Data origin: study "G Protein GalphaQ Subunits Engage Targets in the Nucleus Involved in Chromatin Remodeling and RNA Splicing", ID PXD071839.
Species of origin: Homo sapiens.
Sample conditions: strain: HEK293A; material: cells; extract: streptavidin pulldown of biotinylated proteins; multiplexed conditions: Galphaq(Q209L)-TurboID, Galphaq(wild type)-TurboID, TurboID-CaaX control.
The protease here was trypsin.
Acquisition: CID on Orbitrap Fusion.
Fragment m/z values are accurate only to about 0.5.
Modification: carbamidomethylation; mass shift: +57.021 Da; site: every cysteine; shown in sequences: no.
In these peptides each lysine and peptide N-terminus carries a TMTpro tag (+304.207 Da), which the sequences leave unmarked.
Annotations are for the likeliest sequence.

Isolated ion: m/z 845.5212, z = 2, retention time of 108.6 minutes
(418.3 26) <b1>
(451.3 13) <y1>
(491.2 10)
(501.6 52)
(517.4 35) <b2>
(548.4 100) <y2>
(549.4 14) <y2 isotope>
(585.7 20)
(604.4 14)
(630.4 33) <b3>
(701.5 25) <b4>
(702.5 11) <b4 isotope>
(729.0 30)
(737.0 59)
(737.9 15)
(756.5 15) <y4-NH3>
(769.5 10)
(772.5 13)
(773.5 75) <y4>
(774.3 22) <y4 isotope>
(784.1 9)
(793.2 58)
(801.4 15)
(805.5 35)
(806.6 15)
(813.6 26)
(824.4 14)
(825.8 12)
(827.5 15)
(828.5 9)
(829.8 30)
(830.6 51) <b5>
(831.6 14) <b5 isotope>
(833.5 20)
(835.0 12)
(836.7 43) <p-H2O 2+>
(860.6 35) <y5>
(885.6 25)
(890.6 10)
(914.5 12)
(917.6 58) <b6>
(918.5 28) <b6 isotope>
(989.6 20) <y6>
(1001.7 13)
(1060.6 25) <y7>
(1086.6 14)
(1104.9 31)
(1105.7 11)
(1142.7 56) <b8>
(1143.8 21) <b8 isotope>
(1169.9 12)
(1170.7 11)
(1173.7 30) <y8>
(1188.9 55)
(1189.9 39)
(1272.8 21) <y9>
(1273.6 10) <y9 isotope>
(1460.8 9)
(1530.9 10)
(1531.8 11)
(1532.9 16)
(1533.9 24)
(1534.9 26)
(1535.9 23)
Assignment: LVLAESPQPK
Conf.: near certain, 99%
Precursor mass error: -2.6 ppm; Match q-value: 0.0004; Protein: Protein FAM193A (FAM193A, P78312); Location: 1139-1148; Species: Homo sapiens; Neutral mass: 1689.028 Da; Order not fixed by the main ion series: P7-Q8